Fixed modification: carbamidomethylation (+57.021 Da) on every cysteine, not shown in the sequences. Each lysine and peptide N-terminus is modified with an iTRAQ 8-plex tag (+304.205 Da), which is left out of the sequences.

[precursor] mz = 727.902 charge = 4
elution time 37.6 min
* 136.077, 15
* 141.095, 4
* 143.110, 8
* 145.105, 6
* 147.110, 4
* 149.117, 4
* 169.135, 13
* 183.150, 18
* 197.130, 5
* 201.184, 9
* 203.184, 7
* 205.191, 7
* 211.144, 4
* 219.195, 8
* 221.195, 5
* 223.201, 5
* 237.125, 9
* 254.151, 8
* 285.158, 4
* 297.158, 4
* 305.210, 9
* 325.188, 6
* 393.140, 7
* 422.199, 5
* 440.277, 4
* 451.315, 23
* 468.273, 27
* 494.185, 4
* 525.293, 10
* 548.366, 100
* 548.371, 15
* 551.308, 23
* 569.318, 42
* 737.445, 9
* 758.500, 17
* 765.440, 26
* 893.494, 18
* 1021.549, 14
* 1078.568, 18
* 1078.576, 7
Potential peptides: {"YTPVQQGPVGINVTYGGDPIPK": "good"}
Mods: only the fixed ones; Chemical formula: C119[13C]14H210N32[15N]2O38; Theoretical neutral mass: 2907.5956 Da; Matched intensity: 52%; Bond coverage: 9 of 21; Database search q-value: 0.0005
Assignments:
* 136.077, 15 immonium Y
* 141.095, 4 unassigned
* 143.110, 8 unassigned
* 145.105, 6 unassigned
* 147.110, 4 unassigned
* 149.117, 4 unassigned
* 169.135, 13 unassigned
* 183.150, 18 internal PI-CO
* 197.130, 5 unassigned
* 201.184, 9 unassigned
* 203.184, 7 unassigned
* 205.191, 7 unassigned
* 211.144, 4 internal PI
* 219.195, 8 unassigned
* 221.195, 5 unassigned
* 223.201, 5 unassigned
* 237.125, 9 unassigned
* 254.151, 8 unassigned
* 285.158, 4 unassigned
* 297.158, 4 unassigned
* 305.210, 9 tag ion
* 325.188, 6 unassigned
* 393.140, 7 internal YGGD
* 422.199, 5 unassigned
* 440.277, 4 a1
* 451.315, 23 y1
* 468.273, 27 b1
* 494.185, 4 unassigned
* 525.293, 10 unassigned
* 548.366, 100 unassigned
* 548.371, 15 y2
* 551.308, 23 b2-H2O
* 569.318, 42 b2
* 737.445, 9 a4
* 758.500, 17 y4
* 765.440, 26 b4
* 893.494, 18 b5
* 1021.549, 14 b6
* 1078.568, 18 unassigned
* 1078.576, 7 b7

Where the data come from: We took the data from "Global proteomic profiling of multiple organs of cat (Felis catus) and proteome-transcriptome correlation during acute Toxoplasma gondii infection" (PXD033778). Origin (species): Felis catus. Sample details: time: 7 days post-infection. Enzyme: trypsin. These spectra were measured on TripleTOF 5600.